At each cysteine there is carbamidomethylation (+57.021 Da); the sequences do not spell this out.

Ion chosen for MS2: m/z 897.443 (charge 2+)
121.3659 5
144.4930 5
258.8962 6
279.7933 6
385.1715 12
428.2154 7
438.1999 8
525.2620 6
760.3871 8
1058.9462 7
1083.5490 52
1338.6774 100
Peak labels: 1083.5490 (y12), 1338.6774 (y15 +PAS), 385.1715 (b4), 428.2154 (y10-18^2), 438.1999 (b5-18)
Assignment: APSEAPASPLAQGGGGEAAR
P(correct): 60%
Lower-ranked matches: none in contention
Neutral mass: 1792.871 Da

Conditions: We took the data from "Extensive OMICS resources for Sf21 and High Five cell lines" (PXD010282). The study's record names Spodoptera frugiperda and Trichoplusia ni. Experimental condition: strain: High Five; material: cells; extract: tryptic peptides, high pH reversed-phase prefractionated; method: MaxQuant Andromeda peak list, HCD FTMS. The protein sample was treated with trypsin for digestion. Charge deconvolution was applied to those fragments whose charge was readable.